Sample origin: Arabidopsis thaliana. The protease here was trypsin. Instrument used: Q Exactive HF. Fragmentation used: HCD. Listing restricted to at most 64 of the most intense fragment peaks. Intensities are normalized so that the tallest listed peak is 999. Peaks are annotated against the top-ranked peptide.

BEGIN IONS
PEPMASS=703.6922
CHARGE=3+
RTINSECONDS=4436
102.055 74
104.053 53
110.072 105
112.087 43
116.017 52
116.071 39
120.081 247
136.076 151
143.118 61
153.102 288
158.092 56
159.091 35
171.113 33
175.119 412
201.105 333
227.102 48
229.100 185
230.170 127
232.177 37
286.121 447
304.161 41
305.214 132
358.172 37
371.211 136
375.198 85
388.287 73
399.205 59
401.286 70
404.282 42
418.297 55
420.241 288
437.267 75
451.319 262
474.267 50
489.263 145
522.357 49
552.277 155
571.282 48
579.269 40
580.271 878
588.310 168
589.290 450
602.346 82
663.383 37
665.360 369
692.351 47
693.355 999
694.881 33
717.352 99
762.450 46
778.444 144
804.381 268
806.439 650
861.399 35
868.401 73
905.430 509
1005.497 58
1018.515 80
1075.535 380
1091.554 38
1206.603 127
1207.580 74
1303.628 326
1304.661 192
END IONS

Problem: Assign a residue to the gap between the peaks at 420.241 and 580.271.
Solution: Spacing 160.030 -> cysteine (C) with carbamidomethylation, residue mass 160.031.

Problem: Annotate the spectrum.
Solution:
693.355  b3
580.271  b2
806.439  b4
905.430  y8
286.121  PMG internal
175.119  y1
1075.535  y10
665.360  a3
201.105  PM-CO internal
1303.628  y12
420.241  b1
804.381  y7
229.100  PM internal
588.310  y5
552.277  a2
778.444  a4
305.214  whole tag
717.352  y6
375.198  y3
1018.515  y9
102.055  E immonium
143.118  GI-CO internal
399.205  LPMG internal
158.092  y1-NH3
104.053  M immonium
474.267  y4
571.282  y5-NH3
112.087  R-NH3 immonium
304.161  y2
1091.554  b7
358.172  y3-NH3
171.113  GI internal

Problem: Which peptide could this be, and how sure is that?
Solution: (+304.21)-DC(+57.02)LLPMGITSENVAER, high, 99%

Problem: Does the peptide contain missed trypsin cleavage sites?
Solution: The peptide contains none.